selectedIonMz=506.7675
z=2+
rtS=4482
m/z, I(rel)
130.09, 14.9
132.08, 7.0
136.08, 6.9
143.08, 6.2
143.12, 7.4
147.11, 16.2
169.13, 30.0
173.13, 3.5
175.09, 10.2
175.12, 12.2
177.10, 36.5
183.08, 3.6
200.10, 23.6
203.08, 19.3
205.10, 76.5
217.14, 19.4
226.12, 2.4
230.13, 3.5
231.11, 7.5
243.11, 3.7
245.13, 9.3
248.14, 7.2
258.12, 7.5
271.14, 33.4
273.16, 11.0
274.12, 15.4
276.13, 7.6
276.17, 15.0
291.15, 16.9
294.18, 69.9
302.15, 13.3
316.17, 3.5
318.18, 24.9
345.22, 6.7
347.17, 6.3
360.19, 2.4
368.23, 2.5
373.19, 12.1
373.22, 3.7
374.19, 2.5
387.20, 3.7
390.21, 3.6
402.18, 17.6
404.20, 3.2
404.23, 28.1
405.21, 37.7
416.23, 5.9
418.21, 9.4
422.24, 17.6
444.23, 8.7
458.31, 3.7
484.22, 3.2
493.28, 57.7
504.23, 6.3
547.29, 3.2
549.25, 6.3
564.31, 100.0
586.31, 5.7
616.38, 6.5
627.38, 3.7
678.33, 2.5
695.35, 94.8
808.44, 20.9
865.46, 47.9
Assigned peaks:
147.11 y1
294.18 y2
422.24 y3
493.28 y4
564.31 y5
695.35 y6
808.44 y7
865.46 y8
205.10 b2
318.18 b3
130.09 y1-17
276.17 y2-18
404.23 y3-18
405.21 y3-17
547.29 y5-17
678.33 y6-17
177.10 a2
143.08 int(AA)
175.09 int(MA-28)
200.10 int(AQ)
203.08 int(MA)
217.14 int(LM-28)
245.13 int(LM)
248.14 int(QF-28)
271.14 int(AAQ)
274.12 int(MAA)
276.13 int(QF)
302.15 int(GLM)
316.17 int(LMA)
347.17 int(AQF)
373.19 int(GLMA)
387.20 int(LMAA)
402.18 int(MAAQ)
418.21 int(AAQF)
First choice: FGLMAAQFK (very strong, 99%)
Mods: none | Theoretical neutral mass: 1011.5212 Da | Bond coverage: 8 of 8 | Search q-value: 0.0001 | Source protein: NAD(P)H dehydrogenase (quinone) (KK1_037830, A0A151REI8) | Protein positions: 80-88 | Protein's organism: Cajanus cajan

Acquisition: Sample from Cajanus cajan. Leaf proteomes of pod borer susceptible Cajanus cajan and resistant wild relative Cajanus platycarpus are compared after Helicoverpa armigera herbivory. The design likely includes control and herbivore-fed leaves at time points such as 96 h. Conditions of this sample: material: leaf. Cleavage enzyme: trypsin. The peptides were measured on Q Exactive HF.